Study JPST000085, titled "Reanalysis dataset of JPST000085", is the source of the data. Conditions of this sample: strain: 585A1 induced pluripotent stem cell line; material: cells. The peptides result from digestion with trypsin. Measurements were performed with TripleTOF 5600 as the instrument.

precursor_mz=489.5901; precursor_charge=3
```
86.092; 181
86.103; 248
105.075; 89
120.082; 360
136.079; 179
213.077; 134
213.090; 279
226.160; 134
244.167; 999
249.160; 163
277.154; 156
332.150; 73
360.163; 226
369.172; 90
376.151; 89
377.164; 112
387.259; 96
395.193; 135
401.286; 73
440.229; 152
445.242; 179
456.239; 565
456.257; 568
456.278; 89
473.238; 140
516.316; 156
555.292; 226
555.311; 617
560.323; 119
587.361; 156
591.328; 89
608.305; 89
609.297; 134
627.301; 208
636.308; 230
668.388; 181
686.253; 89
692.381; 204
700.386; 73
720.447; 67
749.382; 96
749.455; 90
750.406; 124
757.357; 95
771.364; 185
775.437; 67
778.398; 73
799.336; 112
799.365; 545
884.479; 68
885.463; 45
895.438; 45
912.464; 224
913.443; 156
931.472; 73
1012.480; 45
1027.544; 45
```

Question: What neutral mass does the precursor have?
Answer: In daltons, 1465.748, from (m/z − 1.00728) × 3.

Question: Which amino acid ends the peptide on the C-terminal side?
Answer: The residue is lysine (K).

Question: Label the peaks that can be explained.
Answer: {"120.08": "F immonium", "244.17": "y2+", "249.16": "a2+", "277.15": "b2+", "376.15": "internal-YPD", "456.24": "y4+", "473.24": "internal-PDFI", "555.31": "y5+", "668.39": "y6+", "771.36": "a6+", "799.37": "b6+", "912.46": "b7+", "1027.54": "y9+"}

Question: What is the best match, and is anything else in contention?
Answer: {"IYYPDFIVPDPK": 0.99}

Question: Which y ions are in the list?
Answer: y2, y4, y5, y6 and y9.

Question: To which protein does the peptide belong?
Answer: DNA ligase 3 (LIG3, P49916), residues 766 to 777.

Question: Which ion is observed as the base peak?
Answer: The annotation at m/z 244.167 is y2+, which stands for the last 2 residues (PK), charge 1+.

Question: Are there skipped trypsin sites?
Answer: No, none.